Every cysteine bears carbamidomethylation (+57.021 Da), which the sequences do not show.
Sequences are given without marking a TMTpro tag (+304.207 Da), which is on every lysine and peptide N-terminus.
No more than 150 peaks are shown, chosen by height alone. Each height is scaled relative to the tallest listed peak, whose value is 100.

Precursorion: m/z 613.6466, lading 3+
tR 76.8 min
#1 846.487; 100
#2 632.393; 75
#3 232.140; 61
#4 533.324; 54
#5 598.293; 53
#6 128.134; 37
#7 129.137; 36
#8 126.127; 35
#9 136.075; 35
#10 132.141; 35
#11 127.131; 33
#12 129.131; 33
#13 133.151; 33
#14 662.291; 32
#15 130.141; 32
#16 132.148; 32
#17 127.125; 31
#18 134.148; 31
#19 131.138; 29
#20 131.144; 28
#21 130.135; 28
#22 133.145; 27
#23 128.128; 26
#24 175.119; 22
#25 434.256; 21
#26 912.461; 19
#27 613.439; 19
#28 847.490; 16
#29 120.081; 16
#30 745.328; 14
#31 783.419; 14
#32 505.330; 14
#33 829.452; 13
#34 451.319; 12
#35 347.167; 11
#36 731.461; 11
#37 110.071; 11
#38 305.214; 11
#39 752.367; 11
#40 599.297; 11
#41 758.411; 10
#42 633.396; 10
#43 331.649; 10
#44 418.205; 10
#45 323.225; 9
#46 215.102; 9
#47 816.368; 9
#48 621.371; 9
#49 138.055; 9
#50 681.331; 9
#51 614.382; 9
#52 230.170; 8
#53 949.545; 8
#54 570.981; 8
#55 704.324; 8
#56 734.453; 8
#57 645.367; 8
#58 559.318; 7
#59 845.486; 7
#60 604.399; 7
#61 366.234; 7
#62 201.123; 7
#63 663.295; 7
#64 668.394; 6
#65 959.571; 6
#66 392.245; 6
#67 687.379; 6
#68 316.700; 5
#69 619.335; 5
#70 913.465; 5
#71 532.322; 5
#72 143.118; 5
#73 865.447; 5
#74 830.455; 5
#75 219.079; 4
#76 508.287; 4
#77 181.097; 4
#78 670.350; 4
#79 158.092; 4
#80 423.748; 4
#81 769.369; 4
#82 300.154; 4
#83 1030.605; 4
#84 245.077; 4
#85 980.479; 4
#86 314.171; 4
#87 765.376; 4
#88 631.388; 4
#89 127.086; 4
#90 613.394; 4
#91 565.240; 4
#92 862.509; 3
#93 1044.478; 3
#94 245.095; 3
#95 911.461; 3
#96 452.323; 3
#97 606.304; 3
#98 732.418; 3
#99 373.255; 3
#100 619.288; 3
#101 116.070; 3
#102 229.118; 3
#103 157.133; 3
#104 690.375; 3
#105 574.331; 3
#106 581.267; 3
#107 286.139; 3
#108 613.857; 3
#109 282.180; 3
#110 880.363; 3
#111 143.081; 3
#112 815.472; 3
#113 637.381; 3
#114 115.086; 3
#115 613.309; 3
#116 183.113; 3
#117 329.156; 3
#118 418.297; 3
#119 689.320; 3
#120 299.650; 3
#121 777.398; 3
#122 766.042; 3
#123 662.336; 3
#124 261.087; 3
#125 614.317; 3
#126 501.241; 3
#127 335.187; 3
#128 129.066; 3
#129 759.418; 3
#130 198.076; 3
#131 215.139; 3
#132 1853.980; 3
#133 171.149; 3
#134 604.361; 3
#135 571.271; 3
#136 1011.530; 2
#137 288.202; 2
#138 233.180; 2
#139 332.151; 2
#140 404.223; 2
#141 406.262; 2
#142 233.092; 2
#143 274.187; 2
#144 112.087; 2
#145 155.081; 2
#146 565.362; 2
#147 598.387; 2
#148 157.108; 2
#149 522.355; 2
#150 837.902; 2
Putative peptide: EVVVDLAM[Oxidation]PM[Oxidation]ADGR
Conf.: secure, 99%
Chemical formula: C71[13C]7H132N18[15N]2O26S2
Calculated monoisotopic mass: 1837.9239 Da
Intensity explained: 69%
Bond coverage: 13 of 13
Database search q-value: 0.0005
Protein: Prostacyclin synthase (PTGIS, Q16647)
Organism: Homo sapiens
Precursor neutral mass: 1837.918 Da
Peak assignments: [(112.09, "imm(R-NH3)"), (126.13, "reporter"), (127.13, "reporter"), (127.13, "reporter"), (128.13, "reporter"), (128.13, "reporter"), (129.13, "reporter"), (129.14, "reporter"), (130.14, "reporter"), (130.14, "reporter"), (131.14, "reporter"), (131.14, "reporter"), (132.14, "reporter"), (132.15, "reporter"), (133.15, "reporter"), (133.15, "reporter"), (134.15, "reporter"), (157.11, "y1-H2O"), (158.09, "y1-NH3"), (175.12, "y1"), (201.12, "int DL-CO"), (215.10, "int VD"), (219.08, "int AM[Oxidation]"), (229.12, "int DL"), (232.14, "y2"), (245.10, "int M[Oxidation]P"), (299.65, "y6-CH4SO 2+"), (300.15, "int DLA"), (305.21, "tag ion"), (314.17, "int VVD"), (329.16, "y3-H2O"), (331.65, "y6 2+"), (332.15, "y6 2+ isotope"), (347.17, "y3"), (406.26, "a1"), (418.21, "y4"), (434.26, "b1"), (501.24, "y5-CH4SO"), (505.33, "a2"), (533.32, "b2"), (565.24, "y5"), (598.29, "y6-CH4SO"), (599.30, "y6-CH4SO isotope"), (604.40, "a3"), (632.39, "b3"), (633.40, "b3 isotope"), (662.29, "y6"), (663.30, "y6 isotope"), (731.46, "b4"), (745.33, "y7-CH4SO"), (816.37, "y8-CH4SO"), (846.49, "b5"), (847.49, "b5 isotope"), (880.36, "y8"), (959.57, "b6"), (1030.61, "b7"), (1044.48, "y10-CH4SO")]

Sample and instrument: Origin (species): Homo sapiens. The enzyme used for digestion was trypsin. Spectra from Orbitrap Exploris 480, fragmentation method HCD.